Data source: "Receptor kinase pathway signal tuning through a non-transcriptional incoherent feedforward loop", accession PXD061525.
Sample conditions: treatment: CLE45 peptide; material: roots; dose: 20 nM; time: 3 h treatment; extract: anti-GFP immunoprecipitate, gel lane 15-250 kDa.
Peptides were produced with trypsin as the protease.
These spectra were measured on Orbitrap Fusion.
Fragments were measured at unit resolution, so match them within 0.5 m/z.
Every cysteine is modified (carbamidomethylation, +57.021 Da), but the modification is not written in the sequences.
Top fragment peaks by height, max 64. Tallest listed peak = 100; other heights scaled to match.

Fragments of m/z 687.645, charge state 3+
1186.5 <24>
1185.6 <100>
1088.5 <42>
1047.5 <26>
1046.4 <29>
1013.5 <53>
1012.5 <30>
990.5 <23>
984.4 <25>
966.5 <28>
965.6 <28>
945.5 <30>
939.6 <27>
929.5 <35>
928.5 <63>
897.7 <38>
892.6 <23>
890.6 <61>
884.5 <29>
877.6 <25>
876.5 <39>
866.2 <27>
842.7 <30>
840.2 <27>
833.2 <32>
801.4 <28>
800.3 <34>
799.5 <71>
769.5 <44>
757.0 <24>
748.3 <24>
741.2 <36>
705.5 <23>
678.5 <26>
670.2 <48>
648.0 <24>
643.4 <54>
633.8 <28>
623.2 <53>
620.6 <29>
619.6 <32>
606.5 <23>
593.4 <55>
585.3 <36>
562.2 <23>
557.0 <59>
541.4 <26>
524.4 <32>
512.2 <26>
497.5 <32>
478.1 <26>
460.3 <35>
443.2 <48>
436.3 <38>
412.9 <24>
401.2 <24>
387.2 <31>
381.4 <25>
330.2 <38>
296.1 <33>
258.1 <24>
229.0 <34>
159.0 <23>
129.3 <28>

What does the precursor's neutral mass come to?
The m/z less the proton mass (1.00728), all multiplied by 3, is 2059.913 Da.

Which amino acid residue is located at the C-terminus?
R, arginine.

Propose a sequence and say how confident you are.
KQTNFQEPCELTCYSR - 99%

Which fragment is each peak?
129.3 → b2^2
330.2 → a3
585.3 → y4
593.4 → y9^2
799.5 → y6
800.3 → y6 M+1
876.5 → b7
877.6 → b7 M+1
928.5 → y7
929.5 → y7 M+1
1088.5 → y8
1185.6 → y9
1186.5 → y9 M+1

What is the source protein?
NAD-capped RNA hydrolase DXO1 (DXO1, Q8RY73), residues 213 to 228; number of other genes with the same peptide: 2.

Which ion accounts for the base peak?
Assignment for m/z 1185.6: y9, i.e. the last 9 residues (PCELTCYSR), charge 1+.

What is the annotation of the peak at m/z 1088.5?
mz=1088.5; ion=y8; description=the last 8 residues (CELTCYSR), charge 1+

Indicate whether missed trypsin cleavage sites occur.
1, namely after K1.